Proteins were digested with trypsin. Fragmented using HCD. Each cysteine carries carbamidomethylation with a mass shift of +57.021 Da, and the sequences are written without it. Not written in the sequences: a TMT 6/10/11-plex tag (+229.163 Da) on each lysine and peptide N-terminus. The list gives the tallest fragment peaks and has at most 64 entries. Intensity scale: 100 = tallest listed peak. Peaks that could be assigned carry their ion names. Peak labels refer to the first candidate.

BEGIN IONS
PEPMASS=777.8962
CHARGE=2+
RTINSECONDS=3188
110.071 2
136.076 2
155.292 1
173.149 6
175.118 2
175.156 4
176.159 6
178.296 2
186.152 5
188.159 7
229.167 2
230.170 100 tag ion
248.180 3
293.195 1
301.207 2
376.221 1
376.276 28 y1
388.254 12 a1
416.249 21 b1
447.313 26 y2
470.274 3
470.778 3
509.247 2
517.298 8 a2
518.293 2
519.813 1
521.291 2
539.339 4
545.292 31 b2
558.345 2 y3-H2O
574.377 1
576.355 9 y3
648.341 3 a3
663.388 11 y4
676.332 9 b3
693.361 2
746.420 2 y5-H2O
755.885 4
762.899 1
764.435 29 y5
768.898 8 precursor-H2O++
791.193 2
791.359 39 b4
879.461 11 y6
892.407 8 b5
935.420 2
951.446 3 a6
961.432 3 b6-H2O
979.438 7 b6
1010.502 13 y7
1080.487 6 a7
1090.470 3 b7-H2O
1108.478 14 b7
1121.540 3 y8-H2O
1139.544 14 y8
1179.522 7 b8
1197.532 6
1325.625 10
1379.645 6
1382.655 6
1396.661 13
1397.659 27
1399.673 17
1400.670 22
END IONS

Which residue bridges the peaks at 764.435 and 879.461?
It works out to 115.026, which fits aspartate (D) (residue mass 115.027).

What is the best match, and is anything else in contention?
WEMDTSEAK
P(correct): 99%